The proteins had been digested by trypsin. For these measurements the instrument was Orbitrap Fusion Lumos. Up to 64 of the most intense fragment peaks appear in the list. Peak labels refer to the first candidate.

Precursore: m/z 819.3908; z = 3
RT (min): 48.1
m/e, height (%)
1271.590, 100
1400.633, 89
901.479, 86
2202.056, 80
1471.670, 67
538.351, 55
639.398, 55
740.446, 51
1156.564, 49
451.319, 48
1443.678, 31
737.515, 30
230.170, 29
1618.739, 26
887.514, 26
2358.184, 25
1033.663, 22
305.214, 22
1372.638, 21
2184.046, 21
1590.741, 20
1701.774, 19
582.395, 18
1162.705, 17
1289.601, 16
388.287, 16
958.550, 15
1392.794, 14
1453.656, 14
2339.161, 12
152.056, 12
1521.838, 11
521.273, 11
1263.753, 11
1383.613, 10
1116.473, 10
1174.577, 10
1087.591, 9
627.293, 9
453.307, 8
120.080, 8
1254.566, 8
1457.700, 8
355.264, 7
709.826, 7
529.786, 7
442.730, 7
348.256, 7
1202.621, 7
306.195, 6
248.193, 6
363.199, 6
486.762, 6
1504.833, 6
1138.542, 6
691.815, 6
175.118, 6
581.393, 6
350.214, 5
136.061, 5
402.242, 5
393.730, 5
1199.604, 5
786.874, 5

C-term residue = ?
K, that is, lysine.

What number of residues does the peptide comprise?
16 residues long.

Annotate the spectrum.
120.080 [imm(F)], 305.214 [cleaved tag], 350.214 [b3^2], 393.730 [b4^2], 442.730 [b5-NH3^2], 451.319 [y1], 486.762 [b6^2], 521.273 [b7-H3PO4^2], 538.351 [y2], 639.398 [y3], 740.446 [y4], 786.874 [y12-H3PO4^2], 887.514 [y5], 901.479 [b5], 958.550 [y6], 1087.591 [y7], 1156.564 [b8-H3PO4], 1202.621 [y8], 1271.590 [b9-H3PO4], 1400.633 [b10-H3PO4], 1457.700 [y11-H3PO4], 1471.670 [b11-H3PO4], 1618.739 [b12-H3PO4]

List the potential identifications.
(+304.21)-RTHSDAS(+79.97)DDEAFTTSK(+304.21)
Confidence: almost certain

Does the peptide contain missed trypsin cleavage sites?
Missed sites: 1, after R1.

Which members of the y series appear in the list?
y1, y2, y3, y4, y5, y6, y7 and y8.

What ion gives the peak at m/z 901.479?
m/z 901.479 is identified as b5, representing the first 5 residues (RTHSD), charge 1+.

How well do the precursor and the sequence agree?
From the calculated m/z, 819.3911, an error of -0.3 ppm follows.